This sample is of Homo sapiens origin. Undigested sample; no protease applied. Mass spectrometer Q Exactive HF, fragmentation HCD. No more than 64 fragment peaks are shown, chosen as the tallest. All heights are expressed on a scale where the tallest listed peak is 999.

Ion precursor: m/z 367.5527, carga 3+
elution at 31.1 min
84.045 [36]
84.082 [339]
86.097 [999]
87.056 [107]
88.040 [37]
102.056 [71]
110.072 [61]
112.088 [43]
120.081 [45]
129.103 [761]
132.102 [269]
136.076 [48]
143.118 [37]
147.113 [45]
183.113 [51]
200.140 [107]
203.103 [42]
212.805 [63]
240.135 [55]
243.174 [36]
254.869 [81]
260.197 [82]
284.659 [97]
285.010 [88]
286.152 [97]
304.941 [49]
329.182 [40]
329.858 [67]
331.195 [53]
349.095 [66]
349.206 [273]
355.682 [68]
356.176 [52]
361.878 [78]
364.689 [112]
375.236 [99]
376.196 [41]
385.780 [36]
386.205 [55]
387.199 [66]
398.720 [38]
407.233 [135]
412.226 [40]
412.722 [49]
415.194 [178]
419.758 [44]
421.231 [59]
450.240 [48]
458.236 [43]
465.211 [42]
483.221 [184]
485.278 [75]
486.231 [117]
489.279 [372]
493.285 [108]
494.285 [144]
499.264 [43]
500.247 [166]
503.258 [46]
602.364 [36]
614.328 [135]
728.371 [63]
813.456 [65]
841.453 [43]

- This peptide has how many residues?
  9 amino acid residues.

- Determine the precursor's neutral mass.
  Subtract 1.00728 from the m/z and multiply the result by 3: 1099.636 Da.

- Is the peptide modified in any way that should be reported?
  No, none to report.

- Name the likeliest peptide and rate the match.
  {"REEAKNIKL": "99%"}

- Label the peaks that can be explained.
  84.045  immonium E-H2O
84.082  immonium K-NH3
86.097  immonium L/I
87.056  immonium N
102.056  immonium E
112.088  immonium R-NH3
132.102  y1
243.174  y2-NH3
260.197  y2
286.152  b2
329.182  int(EAK)
355.682  b6-H2O(2+)
356.176  b6-NH3(2+)
361.878  precursor-NH3(3+)
364.689  b6(2+)
387.199  a3
412.226  b7-H2O(2+)
412.722  b7-NH3(2+)
415.194  b3
421.231  b7(2+)
458.236  a4
485.278  b8(2+)
486.231  b4
614.328  b5
728.371  b6
813.456  a7
841.453  b7

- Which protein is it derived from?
  tRNA methyltransferase 10 homolog C (TRMT10C, Q7L0Y3), residues 157 to 165.

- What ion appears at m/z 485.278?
  m/z 485.278 is due to b8(2+), that is, the first 8 residues (REEAKNIK), charge 2+.